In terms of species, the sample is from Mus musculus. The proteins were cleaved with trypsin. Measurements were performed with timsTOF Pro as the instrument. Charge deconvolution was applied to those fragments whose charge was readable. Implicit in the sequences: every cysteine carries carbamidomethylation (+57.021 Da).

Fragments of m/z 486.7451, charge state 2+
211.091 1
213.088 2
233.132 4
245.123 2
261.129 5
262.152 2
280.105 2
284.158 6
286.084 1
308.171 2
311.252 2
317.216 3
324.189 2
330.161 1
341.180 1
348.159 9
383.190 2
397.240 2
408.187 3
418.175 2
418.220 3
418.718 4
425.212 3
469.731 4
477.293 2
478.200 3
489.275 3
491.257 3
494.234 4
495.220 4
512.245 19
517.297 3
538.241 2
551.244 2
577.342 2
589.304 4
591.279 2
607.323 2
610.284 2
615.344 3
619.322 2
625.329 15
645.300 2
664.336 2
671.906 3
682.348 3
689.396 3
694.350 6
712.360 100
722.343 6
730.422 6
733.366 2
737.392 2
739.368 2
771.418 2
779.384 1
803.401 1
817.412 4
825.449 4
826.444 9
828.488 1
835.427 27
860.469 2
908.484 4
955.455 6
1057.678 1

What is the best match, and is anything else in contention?
1. M[Oxidation]ISLSYSR, 0.99

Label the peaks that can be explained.
712.360	y6
512.245	y4
625.329	y5
348.159	b3
694.350	y6-18
284.158	b3-64
261.129	b2
495.220	y4-17
233.132	a2
825.449	y7
494.234	y4-18
425.212	y3
408.187	y3-17
262.152	y2
607.323	y5-18
245.123	y2-17